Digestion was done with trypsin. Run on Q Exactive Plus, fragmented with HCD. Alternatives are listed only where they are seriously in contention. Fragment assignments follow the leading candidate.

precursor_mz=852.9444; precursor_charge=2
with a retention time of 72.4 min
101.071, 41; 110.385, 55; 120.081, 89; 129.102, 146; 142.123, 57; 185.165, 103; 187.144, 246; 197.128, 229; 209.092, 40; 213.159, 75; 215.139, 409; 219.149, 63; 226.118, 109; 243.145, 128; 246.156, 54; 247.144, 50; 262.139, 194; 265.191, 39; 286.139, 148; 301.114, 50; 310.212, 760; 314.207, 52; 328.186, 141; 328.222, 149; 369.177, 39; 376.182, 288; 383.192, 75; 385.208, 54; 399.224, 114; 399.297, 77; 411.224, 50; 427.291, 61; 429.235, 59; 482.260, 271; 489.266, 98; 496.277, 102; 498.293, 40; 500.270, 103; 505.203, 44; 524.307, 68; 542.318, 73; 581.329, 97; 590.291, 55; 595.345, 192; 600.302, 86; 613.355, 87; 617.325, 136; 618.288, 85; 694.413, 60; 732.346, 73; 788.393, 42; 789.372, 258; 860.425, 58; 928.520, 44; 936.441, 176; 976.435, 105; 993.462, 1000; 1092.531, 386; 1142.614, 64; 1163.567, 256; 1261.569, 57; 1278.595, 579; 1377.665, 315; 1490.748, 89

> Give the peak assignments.
262.14 = y2+ +KD, 376.18 = y3+ +N, 489.27 = y4+ +I, 617.33 = y5+ +Q, 732.35 = y6+ +D, 789.37 = y7+ +G, 936.44 = y8+ +F, 993.46 = y9+ +G, 1092.53 = y10+ +V, 1163.57 = y11+ +A, 1278.60 = y12+ +D, 1377.67 = y13+ +V, 1490.75 = y14+ +I, 215.14 = b2+ +LT, 328.22 = b3+ +I, 427.29 = b4+ +V, 542.32 = b5+ +D, 613.36 = b6+ +A, 600.30 = y5-NH3+, 976.44 = y9-NH3+, 1261.57 = y12-NH3+, 197.13 = b2-H2O+, 310.21 = b3-H2O+, 524.31 = b5-H2O+, 595.35 = b6-H2O+, 694.41 = b7-H2O+, 187.14 = a2+, 399.30 = a4+, 185.17 = int IV-CO, 213.16 = int IV, 243.15 = int NK, 286.14 = int VDA, 301.11 = int GDQ, 314.21 = int TIV, 328.19 = int IVD, 385.21 = int VDAV, 399.22 = int IVDA, 429.24 = int TIVD, 101.07 = Q immonium, 120.08 = F immonium

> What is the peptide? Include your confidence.
#1 LTIVDAVGFGDQINKD (0.99)

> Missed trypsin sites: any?
1 found, after K15.

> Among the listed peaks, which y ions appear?
y2, y3, y4, y5, y6, y7, y8, y9, y10, y11, y12, y13 and y14.